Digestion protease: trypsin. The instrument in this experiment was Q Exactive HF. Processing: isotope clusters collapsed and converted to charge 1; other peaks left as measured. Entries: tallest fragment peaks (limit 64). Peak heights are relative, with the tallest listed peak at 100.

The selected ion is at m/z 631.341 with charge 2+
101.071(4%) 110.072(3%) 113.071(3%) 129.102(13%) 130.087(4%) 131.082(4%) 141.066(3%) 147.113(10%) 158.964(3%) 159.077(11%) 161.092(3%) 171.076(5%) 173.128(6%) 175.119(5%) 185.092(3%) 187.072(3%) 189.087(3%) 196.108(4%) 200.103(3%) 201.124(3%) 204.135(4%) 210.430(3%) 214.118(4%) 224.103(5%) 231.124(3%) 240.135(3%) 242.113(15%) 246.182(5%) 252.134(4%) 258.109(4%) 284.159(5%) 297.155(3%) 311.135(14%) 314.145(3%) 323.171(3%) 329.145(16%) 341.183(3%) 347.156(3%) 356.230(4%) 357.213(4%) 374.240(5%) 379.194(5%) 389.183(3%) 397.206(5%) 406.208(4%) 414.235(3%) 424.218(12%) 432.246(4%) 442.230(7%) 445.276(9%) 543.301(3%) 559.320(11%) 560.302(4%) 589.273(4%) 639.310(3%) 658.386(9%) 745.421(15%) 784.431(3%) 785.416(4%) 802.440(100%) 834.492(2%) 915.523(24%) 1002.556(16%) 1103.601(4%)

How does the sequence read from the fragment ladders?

The neutral mass calculated from the precursor m/z 631.341 and charge 2+ is 1260.667 Da.

For the y series, read from the C-terminus and start from water plus a proton (19.018):
y1 147.113: +128.095 = K
y2 246.182: +99.069 = V
y3 374.240: +128.058 = Q
y4 445.276: +71.036 = A
y5 559.320: +114.044 = N
y6 658.386: +99.066 = V
y7 745.421: +87.035 = S
y8 802.440: +57.019 = G
y9 915.523: +113.083 = L/I
y10 1002.556: +87.033 = S
y11 1103.601: +101.045 = T
The whole peptide (MH+) lies 158.07 above the last y ion, matching a gap consistent with A + S, or G + T

b series read N-terminus first; origin at a proton (1.007):
b2 159.077: +158.070 = a gap consistent with A + S, or G + T
b4 347.156: +188.079 = a gap consistent with G + M, or S + T

Result: <gap 158.070>TSLGSVNAQVK, incomplete where a mass is shown. Any L could be I.

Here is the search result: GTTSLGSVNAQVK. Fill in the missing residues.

Gap 158.070 -> GT (158.069)
Peptide mass: 1260.667 Da (calculated).

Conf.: firm, 99%
Matched peaks:
101.07: imm(Q)
129.10: y1-H2O+
130.09: y1-NH3+
131.08: a2+
141.07: b2-H2O+
147.11: y1+
159.08: b2+
161.09: internal TS-CO
171.08: internal TS-H2O
173.13: internal SL-CO
189.09: internal TS
200.10: internal AQ
201.12: internal SL
214.12: internal VN
242.11: b3-H2O+
246.18: y2+
314.15: internal NAQ
329.15: b4-H2O+
347.16: b4+
356.23: y3-H2O+
357.21: y3-NH3+
374.24: y3+
442.23: b5-H2O+
445.28: y4+
543.30: y11-H2O++
559.32: y5+
658.39: y6+
745.42: y7+
784.43: y8-H2O+
785.42: y8-NH3+
802.44: y8+
915.52: y9+
1002.56: y10+
1103.60: y11+